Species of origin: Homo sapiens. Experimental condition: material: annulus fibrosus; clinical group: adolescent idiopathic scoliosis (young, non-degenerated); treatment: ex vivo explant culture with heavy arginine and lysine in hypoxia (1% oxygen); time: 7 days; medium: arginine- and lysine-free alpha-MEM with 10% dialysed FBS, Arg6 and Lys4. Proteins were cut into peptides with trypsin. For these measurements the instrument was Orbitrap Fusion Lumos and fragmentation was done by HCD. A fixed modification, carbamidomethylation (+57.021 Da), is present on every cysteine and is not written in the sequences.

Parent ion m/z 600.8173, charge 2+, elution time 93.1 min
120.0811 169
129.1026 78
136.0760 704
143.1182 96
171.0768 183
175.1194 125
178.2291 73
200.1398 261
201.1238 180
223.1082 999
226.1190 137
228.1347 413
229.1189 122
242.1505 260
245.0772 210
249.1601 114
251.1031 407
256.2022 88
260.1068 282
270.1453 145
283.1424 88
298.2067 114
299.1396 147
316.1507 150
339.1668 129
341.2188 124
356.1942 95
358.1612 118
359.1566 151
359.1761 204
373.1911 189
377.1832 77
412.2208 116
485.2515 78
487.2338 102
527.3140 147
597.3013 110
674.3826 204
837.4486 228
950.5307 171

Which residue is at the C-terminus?
K, lysine.

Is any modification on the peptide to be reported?
Yes. Modification entry: a SILAC label on K9.

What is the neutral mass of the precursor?
1199.620 Da, found by subtracting 1.00728 from the m/z and multiplying the difference by 2.

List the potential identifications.
SYLYFTQFK(+4) [almost certain, 99%]

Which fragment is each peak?
y(2) at 298.2067, y(4) at 527.3140, y(5) at 674.3826, y(6) at 837.4486, y(7) at 950.5307, b(2) at 251.1031, a(2) at 223.1082, FTQ internal at 377.1832, imm(F) at 120.0811, imm(Y) at 136.0760

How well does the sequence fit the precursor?
From the calculated m/z, 600.8155, an error of +3.0 ppm follows.

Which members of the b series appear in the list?
b2.